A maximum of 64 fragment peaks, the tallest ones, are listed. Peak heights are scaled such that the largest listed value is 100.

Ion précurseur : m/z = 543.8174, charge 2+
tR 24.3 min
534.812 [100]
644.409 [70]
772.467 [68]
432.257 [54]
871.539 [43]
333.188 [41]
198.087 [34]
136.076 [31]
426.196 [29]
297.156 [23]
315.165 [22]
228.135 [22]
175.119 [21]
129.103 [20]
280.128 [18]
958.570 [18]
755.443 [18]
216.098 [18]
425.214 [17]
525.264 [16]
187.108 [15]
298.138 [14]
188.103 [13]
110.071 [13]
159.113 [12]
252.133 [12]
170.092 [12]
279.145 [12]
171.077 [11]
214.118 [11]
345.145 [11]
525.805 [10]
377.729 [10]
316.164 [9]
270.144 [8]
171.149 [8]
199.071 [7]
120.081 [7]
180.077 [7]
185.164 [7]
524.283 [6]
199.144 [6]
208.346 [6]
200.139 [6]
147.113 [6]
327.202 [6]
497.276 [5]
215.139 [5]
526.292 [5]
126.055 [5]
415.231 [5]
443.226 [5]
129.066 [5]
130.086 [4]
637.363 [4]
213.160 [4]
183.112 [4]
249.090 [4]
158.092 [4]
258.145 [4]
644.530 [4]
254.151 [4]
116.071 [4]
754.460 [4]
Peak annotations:
175.119 y1 +R
333.188 y3 +GT
432.257 y4 +V
644.409 y6 +VI
772.467 y7 +Q
871.539 y8 +V
958.570 y9 +S
216.098 b2 +QS
315.165 b3 +V
443.226 b4 +Q
158.092 y1-NH3
316.164 y3-NH3
415.231 y4-NH3
755.443 y7-NH3
377.729 y7-H2O^2+
198.087 b2-H2O
199.071 b2-NH3
297.156 b3-H2O
298.138 b3-NH3
425.214 b4-H2O
426.196 b4-NH3
524.283 b5-H2O
525.264 b5-NH3
637.363 b6-H2O
188.103 a2
534.812 parent-H2O^2+
159.113 int SV-CO
185.164 int VI-CO
187.108 int SV
200.139 int VQ-CO
213.160 int VI
228.135 int VQ
258.145 int VGT
327.202 int VQV
Assignment: QSVQVIVGTR
Match confidence: 0.99
Modifications: none
Elemental formula: C46H83N15O15
Calculated mass: 1085.6193 Da
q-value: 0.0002

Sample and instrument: Peptides were generated by digestion with trypsin. Spectra were recorded on Q Exactive using HCD fragmentation.